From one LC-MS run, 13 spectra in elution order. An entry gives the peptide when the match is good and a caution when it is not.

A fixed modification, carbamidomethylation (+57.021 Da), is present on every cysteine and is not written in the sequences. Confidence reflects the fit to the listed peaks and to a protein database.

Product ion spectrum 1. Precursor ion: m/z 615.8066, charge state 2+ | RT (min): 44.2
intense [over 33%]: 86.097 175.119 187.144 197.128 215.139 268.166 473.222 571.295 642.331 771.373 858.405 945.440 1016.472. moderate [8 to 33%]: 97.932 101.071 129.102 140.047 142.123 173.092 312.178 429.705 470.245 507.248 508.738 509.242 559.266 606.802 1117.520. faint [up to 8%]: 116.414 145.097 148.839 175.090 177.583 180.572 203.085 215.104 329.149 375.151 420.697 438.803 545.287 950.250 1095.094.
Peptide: ITASSEATSAHR, more likely than not, 75%
Neutral mass: 1229.599 Da
Ions assigned: 86.097 = imm. L/I; 145.097 = internal-TA-CO; 173.092 = internal-TA; 175.119 = y1; 187.144 = a2; 197.128 = b2-H2O; 215.139 = b2; 268.166 = b3-H2O; 312.178 = y2; 375.151 = internal-ASSE; 420.697 = y8-H2O++; 429.705 = y8++; 470.245 = y4; 473.222 = y9++; 508.738 = y10++; 559.266 = y11++; 571.295 = y5; 606.802 = precursor-H2O++; 642.331 = y6; 771.373 = y7; 858.405 = y8; 945.440 = y9; 1016.472 = y10; 1117.520 = y11

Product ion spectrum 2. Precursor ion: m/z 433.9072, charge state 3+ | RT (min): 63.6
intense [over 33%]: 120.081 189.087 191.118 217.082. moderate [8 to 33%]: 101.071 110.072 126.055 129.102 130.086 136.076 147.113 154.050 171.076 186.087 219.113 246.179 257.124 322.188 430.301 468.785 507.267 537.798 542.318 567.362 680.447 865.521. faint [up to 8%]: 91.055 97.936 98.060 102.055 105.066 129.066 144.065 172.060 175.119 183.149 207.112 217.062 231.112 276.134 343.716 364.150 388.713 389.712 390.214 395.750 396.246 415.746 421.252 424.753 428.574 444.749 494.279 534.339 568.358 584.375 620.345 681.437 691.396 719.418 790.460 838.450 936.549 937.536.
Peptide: SEFAGQIHAIVK, almost certain, 99%
Formula: C59H94N16O17; Monoisotopic mass: 1298.6983 Da; Matched intensity: 69%; Neutral mass: 1298.700 Da
Ions assigned: 101.071 = imm. Q; 102.055 = imm. E; 110.072 = imm. H; 120.081 = imm. F; 129.066 = internal-AG; 129.102 = y1-H2O; 130.086 = y1-NH3; 147.113 = y1; 186.087 = internal-GQ; 189.087 = a2; 191.118 = internal-FA-CO; 217.082 = b2; 219.113 = internal-FA; 246.179 = y2; 257.124 = internal-AGQ; 276.134 = internal-FAG; 322.188 = internal-IHA; 364.150 = b3; 396.246 = y7-NH3++; 421.252 = internal-HAIV; 424.753 = y8-NH3++; 430.301 = y4; 468.785 = y9++; 542.318 = y10++; 567.362 = y5; 680.447 = y6; 865.521 = y8

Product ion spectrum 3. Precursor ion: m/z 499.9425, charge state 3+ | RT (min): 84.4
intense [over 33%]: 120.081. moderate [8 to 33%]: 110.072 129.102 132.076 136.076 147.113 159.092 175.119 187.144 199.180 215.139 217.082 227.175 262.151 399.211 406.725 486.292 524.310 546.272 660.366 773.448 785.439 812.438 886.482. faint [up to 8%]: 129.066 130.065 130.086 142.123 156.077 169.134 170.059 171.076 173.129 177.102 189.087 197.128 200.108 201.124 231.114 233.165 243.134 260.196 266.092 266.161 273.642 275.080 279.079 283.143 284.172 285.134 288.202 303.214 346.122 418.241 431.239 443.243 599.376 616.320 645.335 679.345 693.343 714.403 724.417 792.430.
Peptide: TDEILIPVAHFNK selected as M+1, more likely than not, 65%
Neutral mass: 1496.806 Da (M+1 peak)
Ions assigned: 110.072 = imm. H; 120.081 = imm. F; 129.102 = y1-H2O; 130.086 = y1-NH3; 147.113 = y1; 189.087 = a2; 217.082 = b2; 346.122 = b3; 406.725 = y7++; 616.320 = y5; 812.438 = y7

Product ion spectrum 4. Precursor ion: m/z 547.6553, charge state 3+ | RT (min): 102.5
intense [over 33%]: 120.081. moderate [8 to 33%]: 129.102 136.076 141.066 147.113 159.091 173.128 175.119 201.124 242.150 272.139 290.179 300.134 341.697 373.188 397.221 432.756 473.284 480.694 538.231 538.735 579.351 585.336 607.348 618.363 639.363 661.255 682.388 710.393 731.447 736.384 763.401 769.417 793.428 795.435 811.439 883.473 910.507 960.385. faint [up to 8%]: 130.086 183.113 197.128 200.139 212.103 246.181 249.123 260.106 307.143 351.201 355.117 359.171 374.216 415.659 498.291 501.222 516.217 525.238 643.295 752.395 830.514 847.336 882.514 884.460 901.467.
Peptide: SGGRPLAATVLMQIVK, highly likely, 90%
Formula: C72H129N21O20S; Monoisotopic mass: 1639.9443 Da; Matched intensity: 21%; Neutral mass: 1639.944 Da
Ions assigned: 129.102 = y1-H2O; 130.086 = y1-NH3; 147.113 = y1; 246.181 = y2; 397.221 = b9-H2O++; 618.363 = y5; 639.363 = b7; 710.393 = b8; 731.447 = y6; 793.428 = b9-H2O; 811.439 = b9; 830.514 = y7; 882.514 = a10; 910.507 = b10

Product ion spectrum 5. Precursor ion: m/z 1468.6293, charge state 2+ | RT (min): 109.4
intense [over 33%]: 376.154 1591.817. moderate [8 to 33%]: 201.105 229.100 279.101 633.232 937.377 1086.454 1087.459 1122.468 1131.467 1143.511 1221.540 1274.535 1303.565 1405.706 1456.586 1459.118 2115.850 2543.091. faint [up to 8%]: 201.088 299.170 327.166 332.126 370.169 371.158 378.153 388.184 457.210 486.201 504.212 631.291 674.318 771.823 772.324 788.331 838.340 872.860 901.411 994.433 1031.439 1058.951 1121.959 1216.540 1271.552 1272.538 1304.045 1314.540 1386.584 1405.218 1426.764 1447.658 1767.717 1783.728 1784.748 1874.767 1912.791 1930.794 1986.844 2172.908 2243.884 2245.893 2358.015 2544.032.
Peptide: QTGTPPYCDGTHASPMVEMAEIGQPME selected as M+2, about even, 60%
Neutral mass: 2935.244 Da (M+2 peak)
Ions assigned: 279.101 = y2; 299.170 = internal-IGQ; 332.126 = internal-EMA; 370.169 = b4-H2O; 371.158 = b4-NH3; 376.154 = y3; 388.184 = b4; 457.210 = internal-PMVE; 486.201 = y4-H2O; 504.212 = y4; 633.232 = internal-PPYCD; 674.318 = y6; 1086.454 = y20-H2O++; 1121.959 = b21-H2O++; 1122.468 = b21-H2O++ 13C; 1386.584 = b13; 1456.586 = b14-NH3; 1459.118 = precursor-NH3++; 1783.728 = b17-NH3; 1912.791 = b18-NH3

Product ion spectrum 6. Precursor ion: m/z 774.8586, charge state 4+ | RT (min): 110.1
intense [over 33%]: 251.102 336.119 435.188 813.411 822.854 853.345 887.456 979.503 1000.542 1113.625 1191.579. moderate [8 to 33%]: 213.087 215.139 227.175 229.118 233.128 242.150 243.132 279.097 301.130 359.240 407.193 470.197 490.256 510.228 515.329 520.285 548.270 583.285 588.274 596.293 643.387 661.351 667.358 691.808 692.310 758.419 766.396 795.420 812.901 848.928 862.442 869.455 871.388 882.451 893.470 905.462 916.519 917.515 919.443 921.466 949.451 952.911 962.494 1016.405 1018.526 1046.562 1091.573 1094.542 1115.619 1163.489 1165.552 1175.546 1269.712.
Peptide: YHNCIGGHIIGCFDPYPDPSQFTMIR selected as M+1, almost certain, 99%
Formula: C138H199N37O39S3; Monoisotopic mass: 3094.3888 Da; Matched intensity: 30%; Neutral mass: 3095.405 Da (M+1 peak)
Ions assigned: 279.097 = b4-H2O++; 301.130 = b2; 470.197 = b8++; 490.256 = y8++; 520.285 = y4; 583.285 = b10++; 596.293 = y10++; 667.358 = y5; 691.808 = b12++; 692.310 = internal-PSQFTM; 795.420 = y6; 822.854 = b14++; 871.388 = b15++; 882.451 = y7; 952.911 = b16++; 979.503 = y8; 1094.542 = y9; 1165.552 = b10; 1191.579 = y10

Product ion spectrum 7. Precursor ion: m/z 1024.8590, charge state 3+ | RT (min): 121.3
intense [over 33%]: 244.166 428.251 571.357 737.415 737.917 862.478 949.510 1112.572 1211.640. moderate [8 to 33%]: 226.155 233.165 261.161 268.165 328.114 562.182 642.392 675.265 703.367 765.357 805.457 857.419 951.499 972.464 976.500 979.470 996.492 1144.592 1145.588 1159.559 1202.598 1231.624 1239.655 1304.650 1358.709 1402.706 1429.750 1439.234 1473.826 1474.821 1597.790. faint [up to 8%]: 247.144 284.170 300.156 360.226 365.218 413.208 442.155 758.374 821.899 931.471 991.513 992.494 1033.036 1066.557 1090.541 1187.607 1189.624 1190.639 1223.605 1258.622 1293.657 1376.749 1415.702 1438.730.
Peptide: LFVEDVKEQNPDDIAFVYSGYAPLSVR selected as M+1, highly likely, 90%
Formula: C141H211N33O44; Monoisotopic mass: 3070.5288 Da; Matched intensity: 50%; Neutral mass: 3071.555 Da (M+1 peak)
Ions assigned: 233.165 = a2; 247.144 = internal-FV; 261.161 = b2; 300.156 = internal-DIA; 328.114 = internal-PDD; 360.226 = b3; 442.155 = internal-NPDD; 571.357 = y5; 642.392 = y6; 703.367 = b6; 765.357 = b13++; 805.457 = y7; 821.899 = b14++; 857.419 = b15++; 862.478 = y8; 949.510 = y9; 992.494 = y18++; 1112.572 = y10; 1202.598 = b10; 1211.640 = y11; 1358.709 = y12; 1429.750 = y13

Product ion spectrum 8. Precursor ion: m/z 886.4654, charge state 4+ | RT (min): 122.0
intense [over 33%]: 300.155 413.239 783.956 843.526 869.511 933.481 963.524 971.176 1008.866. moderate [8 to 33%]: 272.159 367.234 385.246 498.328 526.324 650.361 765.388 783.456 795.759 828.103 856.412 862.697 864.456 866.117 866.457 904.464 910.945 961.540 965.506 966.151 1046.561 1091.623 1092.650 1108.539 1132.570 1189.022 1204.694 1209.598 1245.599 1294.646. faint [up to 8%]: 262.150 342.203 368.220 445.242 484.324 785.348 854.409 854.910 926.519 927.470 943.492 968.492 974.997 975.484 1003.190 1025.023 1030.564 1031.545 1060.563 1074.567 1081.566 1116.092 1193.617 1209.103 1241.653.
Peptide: no reliable match
Neutral mass: 3541.832 Da

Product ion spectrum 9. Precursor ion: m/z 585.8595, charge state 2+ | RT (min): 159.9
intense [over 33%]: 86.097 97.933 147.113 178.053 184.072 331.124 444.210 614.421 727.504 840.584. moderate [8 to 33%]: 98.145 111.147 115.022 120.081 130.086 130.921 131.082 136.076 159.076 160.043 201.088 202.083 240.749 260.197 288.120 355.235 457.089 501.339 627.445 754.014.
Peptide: [Carbamyl]-SAEILLQLLK, highly likely, 90%
Formula: C53H95N13O16; Monoisotopic mass: 1169.7020 Da; Matched intensity: 62%; Neutral mass: 1169.704 Da
Ions assigned: 86.097 = imm. L/I; 130.086 = y1-NH3; 147.113 = y1; 184.072 = b2-H2O; 201.088 = internal-AE; 202.083 = b2; 260.197 = y2; 331.124 = b3; 355.235 = internal-LLQ; 444.210 = b4; 501.339 = y4; 614.421 = y5; 727.504 = y6; 840.584 = y7

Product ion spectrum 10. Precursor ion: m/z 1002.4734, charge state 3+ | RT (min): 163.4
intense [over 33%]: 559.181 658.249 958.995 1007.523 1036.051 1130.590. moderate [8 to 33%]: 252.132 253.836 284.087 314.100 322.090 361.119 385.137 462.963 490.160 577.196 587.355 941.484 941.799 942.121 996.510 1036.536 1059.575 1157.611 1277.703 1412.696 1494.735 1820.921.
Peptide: [Carbamyl]-MADESVCVGPPPTGASYLNMNAILDAIR, about even, 40%
Neutral mass: 3004.398 Da
Ions assigned: 361.119 = b3; 490.160 = b4; 559.181 = b5-H2O; 577.196 = b5; 587.355 = y5; 658.249 = b6-H2O; 958.995 = y18++; 1007.523 = y19++; 1036.051 = y20++; 1130.590 = y10

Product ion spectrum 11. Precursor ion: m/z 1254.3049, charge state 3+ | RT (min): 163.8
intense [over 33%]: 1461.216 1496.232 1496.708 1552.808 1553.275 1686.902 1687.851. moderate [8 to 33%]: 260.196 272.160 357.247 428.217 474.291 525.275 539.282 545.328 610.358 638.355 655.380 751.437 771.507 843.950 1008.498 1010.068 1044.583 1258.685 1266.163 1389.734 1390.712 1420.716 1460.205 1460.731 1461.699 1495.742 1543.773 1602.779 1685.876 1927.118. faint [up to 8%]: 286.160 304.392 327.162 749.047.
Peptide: LSALGNVIACNDYVALTHLDLDMETQEILADVLK selected as M+3, more likely than not, 70%; or LSALGNVIACN[Deamidated]DYVALTHLDLDMETQEILADVLK selected as M+2, less likely, 15%
Neutral mass: 3759.893 Da (M+3 peak)
Ions assigned (best match): 260.196 = y2; 272.160 = b3; 474.291 = y4; 539.282 = b6-NH3; 545.328 = y5; 638.355 = b7-NH3; 655.380 = b7; 751.437 = b8-NH3; 771.507 = y7; 1258.685 = y11; 1389.734 = y12; 1460.205 = y25++; 1495.742 = y26++; 1496.232 = y26++ 13C; 1543.773 = b15-H2O

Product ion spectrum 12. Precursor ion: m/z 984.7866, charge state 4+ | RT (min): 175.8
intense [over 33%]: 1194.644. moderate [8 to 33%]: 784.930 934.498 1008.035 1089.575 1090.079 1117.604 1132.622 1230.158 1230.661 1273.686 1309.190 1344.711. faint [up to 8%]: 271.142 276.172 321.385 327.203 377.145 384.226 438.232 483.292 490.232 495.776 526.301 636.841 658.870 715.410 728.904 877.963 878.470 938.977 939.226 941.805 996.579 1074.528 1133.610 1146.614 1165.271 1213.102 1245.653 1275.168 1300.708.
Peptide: FKYPNVIQAALAASAPIYFIADLSIRDFFFPAVTR selected as M+3, highly likely, 90%
Formula: C190H282N44O47; Monoisotopic mass: 3932.1029 Da; Matched intensity: 74%; Neutral mass: 3935.117 Da (M+3 peak)
Ions assigned: 271.142 = internal-QAA; 276.172 = b2; 327.203 = internal-NVI; 384.226 = internal-IQAA; 495.776 = b8++; 526.301 = y5-NH3; 658.870 = b12++; 728.904 = b14-H2O++; 784.930 = y13++; 877.963 = y15++; 878.470 = y15++ 13C; 934.498 = y16++; 1008.035 = y17++; 1089.575 = y18++; 1090.079 = y18++ 13C; 1132.622 = b10; 1194.644 = y20++; 1230.158 = y21++; 1230.661 = b23-H2O++; 1273.686 = y22++; 1309.190 = y23++; 1344.711 = y24++

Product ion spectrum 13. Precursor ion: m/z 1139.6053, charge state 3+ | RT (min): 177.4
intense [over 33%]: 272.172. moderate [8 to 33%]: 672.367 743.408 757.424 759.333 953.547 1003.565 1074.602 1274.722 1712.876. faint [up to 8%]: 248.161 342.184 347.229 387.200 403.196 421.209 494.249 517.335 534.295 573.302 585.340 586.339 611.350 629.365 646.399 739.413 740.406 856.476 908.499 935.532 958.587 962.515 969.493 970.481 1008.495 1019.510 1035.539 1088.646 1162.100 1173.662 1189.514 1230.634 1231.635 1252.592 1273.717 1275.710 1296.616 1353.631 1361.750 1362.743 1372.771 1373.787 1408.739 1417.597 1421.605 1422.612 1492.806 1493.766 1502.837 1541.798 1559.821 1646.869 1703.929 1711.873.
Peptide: LGPLTFQPVPFSQQGNPIMSTVAFLASVVDPR selected as M+3, about even, 40%; or LGPLTFQPVPFSQQ[Deamidated]GNPIMSTVAFLASVVDPR selected as M+2, less likely, 20%; or LGPLTFQPVPFSQ[Deamidated]QGNPIMSTVAFLASVVDPR selected as M+2, less likely, 20%; or LGPLTFQPVPFSQQGN[Deamidated]PIMSTVAFLASVVDPR selected as M+2, less likely, 15%
Neutral mass: 3415.794 Da (M+3 peak)
Ions assigned (best match): 272.172 = y2; 342.184 = internal-PIM; 387.200 = y3; 585.340 = y5; 586.339 = y5 13C; 611.350 = b6-H2O; 629.365 = b6; 672.367 = y6; 739.413 = b7-H2O; 740.406 = b7-NH3; 743.408 = y7; 757.424 = b7; 856.476 = y8; 935.532 = b9-H2O; 953.547 = b9; 1003.565 = y9; 1074.602 = y10; 1173.662 = y11; 1274.722 = y12; 1361.750 = y13; 1362.743 = y13 13C; 1492.806 = y14; 1711.873 = b16; 1712.876 = b16 13C

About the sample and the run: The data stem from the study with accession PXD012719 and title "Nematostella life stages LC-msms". Taxonomy: Nematostella vectensis. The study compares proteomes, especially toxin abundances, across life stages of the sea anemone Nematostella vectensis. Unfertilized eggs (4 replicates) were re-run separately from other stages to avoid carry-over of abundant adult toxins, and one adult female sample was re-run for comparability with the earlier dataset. The protein sample was treated with trypsin for digestion. Precursors were fragmented using HCD; instrument: Q Exactive.